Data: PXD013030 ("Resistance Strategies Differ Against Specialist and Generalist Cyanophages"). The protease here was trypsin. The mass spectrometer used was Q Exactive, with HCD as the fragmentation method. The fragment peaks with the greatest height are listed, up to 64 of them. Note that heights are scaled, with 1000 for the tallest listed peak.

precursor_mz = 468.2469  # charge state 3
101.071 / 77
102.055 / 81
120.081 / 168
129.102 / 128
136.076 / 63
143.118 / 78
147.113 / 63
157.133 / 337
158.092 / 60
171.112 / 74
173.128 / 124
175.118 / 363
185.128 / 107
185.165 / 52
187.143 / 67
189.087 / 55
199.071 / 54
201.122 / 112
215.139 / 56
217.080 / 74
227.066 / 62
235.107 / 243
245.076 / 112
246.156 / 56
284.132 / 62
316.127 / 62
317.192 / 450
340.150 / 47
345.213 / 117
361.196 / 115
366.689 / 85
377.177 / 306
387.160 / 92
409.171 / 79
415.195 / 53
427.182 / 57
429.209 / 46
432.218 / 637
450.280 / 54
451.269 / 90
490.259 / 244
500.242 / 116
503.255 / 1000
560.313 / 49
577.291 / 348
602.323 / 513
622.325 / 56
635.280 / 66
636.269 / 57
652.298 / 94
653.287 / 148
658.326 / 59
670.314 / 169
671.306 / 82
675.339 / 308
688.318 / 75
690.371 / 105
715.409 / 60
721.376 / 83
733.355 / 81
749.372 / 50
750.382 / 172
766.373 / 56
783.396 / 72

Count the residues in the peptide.
14 residues long.

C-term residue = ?
The residue is arginine (R).

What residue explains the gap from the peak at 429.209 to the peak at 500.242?
That is a gap of 71.033, so it matches alanine (A) (residue mass 71.037).

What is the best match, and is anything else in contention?
* ISNNASTIVAS[Formyl]AAR [90%]

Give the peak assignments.
143.12	internal VA-CO
158.09	y1-NH3
171.11	internal VA
173.13	a2
175.12	y1
187.14	internal TI-CO
189.09	internal ST
201.12	b2
215.14	internal TI
246.16	y2
317.19	y3
387.16	internal SNNA
415.20	y4-NH3
429.21	b4
432.22	y4
500.24	b5
503.26	y5
602.32	y6
670.31	b7-H2O
688.32	b7
715.41	y7
783.40	b8-H2O

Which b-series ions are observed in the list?
b2, b4, b5 and b7.

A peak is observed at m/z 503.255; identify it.
The ion y5 gives the peak at m/z 503.255; it corresponds to the last 5 residues (ASAAR), charge 1+.